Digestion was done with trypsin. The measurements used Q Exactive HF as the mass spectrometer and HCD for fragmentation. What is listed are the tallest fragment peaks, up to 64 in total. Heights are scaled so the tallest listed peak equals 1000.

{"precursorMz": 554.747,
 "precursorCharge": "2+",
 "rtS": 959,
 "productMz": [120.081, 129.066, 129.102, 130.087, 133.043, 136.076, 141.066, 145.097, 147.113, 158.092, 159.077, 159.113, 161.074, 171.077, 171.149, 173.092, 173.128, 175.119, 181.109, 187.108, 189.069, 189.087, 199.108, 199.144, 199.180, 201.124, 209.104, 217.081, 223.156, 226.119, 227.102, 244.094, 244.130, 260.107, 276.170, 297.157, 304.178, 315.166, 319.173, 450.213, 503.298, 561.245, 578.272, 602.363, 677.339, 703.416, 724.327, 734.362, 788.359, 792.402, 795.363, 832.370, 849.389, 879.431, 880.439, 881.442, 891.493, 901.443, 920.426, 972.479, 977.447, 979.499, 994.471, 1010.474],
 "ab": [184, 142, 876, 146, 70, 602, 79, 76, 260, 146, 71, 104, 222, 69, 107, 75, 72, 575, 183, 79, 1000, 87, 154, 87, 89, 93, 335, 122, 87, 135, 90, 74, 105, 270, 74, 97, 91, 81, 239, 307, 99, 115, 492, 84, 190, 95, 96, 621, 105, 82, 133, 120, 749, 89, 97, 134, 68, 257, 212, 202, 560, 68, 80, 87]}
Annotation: 175.119 = y1+ +R | 319.173 = y3+ +GS | 450.213 = y4+ +M | 578.272 = y5+ +Q | 677.339 = y6+ +V | 734.362 = y7+ +G | 849.389 = y8+ +N[+0.9840] | 920.426 = y9+ +A | 977.447 = y10+ +G | 189.069 = b2+ +MG | 260.107 = b3+ +A | 158.092 = y1-NH3+ | 561.245 = y5-NH3+ | 161.074 = a2+ | 129.066 = int GA | 244.094 = int GAN[+0.9840]
Possible identities:
  MGAN[+0.9840]GVQMGSR 99%
Mods: deamidation on N4; Calculated mass: 1107.4801 Da; Explained intensity: 47%; Backbone bonds with an ion: 9 of 10; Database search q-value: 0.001; Residues whose order the peaks leave open: G9-S10